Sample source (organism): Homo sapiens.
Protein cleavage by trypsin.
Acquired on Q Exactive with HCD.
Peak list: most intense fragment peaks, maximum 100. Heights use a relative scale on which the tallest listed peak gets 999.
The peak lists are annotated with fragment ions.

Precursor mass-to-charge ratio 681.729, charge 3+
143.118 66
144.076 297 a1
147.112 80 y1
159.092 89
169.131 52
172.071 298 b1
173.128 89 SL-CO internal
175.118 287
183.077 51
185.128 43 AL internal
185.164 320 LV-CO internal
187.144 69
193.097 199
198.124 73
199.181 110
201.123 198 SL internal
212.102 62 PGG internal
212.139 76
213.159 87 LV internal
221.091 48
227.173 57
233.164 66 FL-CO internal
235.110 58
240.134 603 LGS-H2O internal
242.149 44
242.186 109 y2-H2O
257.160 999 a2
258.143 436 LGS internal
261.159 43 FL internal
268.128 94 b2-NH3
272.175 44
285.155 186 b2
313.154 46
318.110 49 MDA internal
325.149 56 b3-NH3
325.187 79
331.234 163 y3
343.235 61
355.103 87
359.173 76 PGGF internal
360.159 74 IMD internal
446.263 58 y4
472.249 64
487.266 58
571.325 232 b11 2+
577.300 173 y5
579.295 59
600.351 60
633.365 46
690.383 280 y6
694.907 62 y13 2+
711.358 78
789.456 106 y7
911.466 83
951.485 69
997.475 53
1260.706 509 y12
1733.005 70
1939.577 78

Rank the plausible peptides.
(+57.02)-NLGSLLKPGGFLVIMDALK (0.85)

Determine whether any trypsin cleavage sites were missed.
None were missed.

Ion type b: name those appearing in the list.
b1, b2 and b11.